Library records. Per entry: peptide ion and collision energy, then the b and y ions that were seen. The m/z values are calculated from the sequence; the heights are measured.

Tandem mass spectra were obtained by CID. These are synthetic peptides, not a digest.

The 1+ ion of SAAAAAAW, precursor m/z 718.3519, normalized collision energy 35
301.151 1 b4
372.188 10 b5
418.208 2 y4
443.225 40 b6
489.246 3 y5
514.262 100 b7
560.283 4 y6

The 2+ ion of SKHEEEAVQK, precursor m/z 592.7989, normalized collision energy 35
216.134 11 b2
275.171 3 y2
287.663 1 y5++
352.185 2 y6++
353.193 2 b3
374.240 5 y3
445.277 10 y4
455.717 4 b8++
482.236 7 b4
485.235 100 y8++
519.746 6 b9++
549.283 1 y9++
574.320 39 y5
611.278 5 b5
703.362 11 y6
740.321 3 b6
811.358 3 b7
832.405 20 y7
910.427 14 b8
969.464 46 y8
1038.485 9 b9

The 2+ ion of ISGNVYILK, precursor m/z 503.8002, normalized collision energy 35
147.113 2 y1
201.123 27 b2
260.197 9 y2
372.188 3 b4
373.281 8 y3
447.258 5 y8++
471.256 7 b5
536.344 25 y4
634.320 3 b6
635.413 10 y5
747.404 5 b7
749.456 6 y6
806.477 100 y7
860.488 5 b8
893.509 65 y8

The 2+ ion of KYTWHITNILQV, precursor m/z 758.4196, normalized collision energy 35
246.145 3 y2
359.229 3 y3
522.767 1 b8++
579.293 14 b4
586.356 2 y5
635.851 16 b10++
687.404 5 y6
694.372 2 y11++
699.880 100 b11++
716.352 7 b5
800.488 2 y7
829.436 11 b6
930.483 5 b7
937.547 6 y8
1044.526 4 b8
1123.626 2 y9
1157.610 15 b9
1224.674 2 y10
1270.694 26 b10
1387.737 2 y11